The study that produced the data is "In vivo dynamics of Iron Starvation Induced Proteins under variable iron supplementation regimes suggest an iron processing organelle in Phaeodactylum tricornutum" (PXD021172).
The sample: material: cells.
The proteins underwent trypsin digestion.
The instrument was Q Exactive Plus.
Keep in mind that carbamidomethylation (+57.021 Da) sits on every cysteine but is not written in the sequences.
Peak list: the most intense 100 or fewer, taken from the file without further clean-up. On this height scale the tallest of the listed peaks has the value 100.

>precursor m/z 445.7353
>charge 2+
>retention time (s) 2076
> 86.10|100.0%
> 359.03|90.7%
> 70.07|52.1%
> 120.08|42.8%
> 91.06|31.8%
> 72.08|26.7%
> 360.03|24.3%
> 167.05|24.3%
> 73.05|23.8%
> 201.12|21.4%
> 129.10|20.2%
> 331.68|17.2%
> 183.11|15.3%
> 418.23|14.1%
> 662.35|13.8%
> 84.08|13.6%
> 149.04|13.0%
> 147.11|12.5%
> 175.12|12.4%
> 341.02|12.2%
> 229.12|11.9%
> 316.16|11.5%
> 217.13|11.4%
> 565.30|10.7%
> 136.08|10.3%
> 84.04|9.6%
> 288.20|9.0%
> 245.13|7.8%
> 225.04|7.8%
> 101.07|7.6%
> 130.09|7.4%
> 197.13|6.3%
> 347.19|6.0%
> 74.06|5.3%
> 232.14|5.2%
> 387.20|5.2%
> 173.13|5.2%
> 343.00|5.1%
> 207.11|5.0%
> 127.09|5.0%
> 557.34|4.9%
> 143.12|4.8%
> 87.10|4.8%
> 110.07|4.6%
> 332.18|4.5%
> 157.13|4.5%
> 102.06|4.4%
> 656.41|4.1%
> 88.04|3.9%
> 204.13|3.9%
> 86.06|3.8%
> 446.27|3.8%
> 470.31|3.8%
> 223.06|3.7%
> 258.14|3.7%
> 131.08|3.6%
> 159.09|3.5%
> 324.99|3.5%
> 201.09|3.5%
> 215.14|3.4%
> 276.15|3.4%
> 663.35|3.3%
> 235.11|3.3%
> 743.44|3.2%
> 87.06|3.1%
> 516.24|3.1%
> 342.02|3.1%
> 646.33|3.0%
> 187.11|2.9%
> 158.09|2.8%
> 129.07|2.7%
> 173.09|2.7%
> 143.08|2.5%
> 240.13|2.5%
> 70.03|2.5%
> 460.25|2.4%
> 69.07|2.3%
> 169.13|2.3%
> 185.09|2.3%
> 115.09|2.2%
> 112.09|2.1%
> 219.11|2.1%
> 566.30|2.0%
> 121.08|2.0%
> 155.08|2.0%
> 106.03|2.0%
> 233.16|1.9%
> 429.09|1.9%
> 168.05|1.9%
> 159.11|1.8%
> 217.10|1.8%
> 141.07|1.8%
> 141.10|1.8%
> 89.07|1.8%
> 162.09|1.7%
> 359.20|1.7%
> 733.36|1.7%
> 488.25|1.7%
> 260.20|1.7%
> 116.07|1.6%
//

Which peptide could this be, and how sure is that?
LDPFAAEK [0.99]

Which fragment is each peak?
70.07 = immonium P, 84.04 = immonium E-18, 84.08 = immonium K-17, 86.10 = immonium L/I, 87.10 = immonium L/I+i, 88.04 = immonium D, 102.06 = immonium E, 120.08 = immonium F, 121.08 = immonium F+i, 129.10 = y_1-18, 130.09 = y_1-17, 147.11 = y_1, 201.12 = a_2, 229.12 = b_2, 258.14 = y_2-18, 276.15 = y_2, 316.16 = internal PFA, 331.68 = y_6^2, 332.18 = y_6^2+i, 347.19 = y_3, 387.20 = internal PFAA, 418.23 = y_4, 516.24 = internal PFAAE, 565.30 = y_5, 566.30 = y_5+i, 662.35 = y_6, 663.35 = y_6+i
Likely also present: FSVSPVVR (2+, m/z 445.76): 175.12 = y_1, 235.11 = b_2, 470.31 = y_4, 557.34 = y_5, 656.41 = y_6, 743.44 = y_7